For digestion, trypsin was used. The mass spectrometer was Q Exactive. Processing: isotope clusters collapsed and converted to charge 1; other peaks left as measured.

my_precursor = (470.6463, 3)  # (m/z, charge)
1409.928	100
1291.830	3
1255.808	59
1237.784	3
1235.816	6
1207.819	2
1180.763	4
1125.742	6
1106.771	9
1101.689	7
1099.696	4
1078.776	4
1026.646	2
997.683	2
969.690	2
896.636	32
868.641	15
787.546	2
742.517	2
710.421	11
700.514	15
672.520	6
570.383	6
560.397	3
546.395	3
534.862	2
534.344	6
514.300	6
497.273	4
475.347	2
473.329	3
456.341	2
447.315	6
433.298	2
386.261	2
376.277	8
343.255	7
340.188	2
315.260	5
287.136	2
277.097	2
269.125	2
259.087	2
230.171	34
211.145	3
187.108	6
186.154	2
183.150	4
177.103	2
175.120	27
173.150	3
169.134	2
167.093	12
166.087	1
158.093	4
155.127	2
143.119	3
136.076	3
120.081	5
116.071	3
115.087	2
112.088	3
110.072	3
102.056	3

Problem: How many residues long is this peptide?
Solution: Its length is 8 residues.

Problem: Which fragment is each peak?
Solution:
ion	m/z
y1 +R	175.120
y4 +PLE	514.300
y6 +PV	710.421
y7^2 +K(tmt)	534.344
b1 +(tmt)-I	343.255
b2 +K(tmt)	700.514
b4 +PV	896.636
b6 +PL	1106.771
b7 +E	1235.816
y1-NH3	158.093
y2-NH3	287.136
y4-NH3	497.273
a1	315.260
a2	672.520
a4	868.641
a6	1078.776
a7	1207.819
prec	1409.928
int PLE	340.188
immonium E	102.056
immonium R-NH3	112.088
whole tag	230.171

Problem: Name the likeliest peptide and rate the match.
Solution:
1) (tmt)-IK(tmt)PVPLER (very strong)

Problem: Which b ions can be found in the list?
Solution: b1, b2, b4, b6 and b7.

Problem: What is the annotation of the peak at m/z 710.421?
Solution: m/z 710.421 is labelled y6, which refers to the last 6 residues (PVPLER), charge 1+.

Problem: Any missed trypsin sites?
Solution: None.

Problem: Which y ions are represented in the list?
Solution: y1, y4, y6 and y7.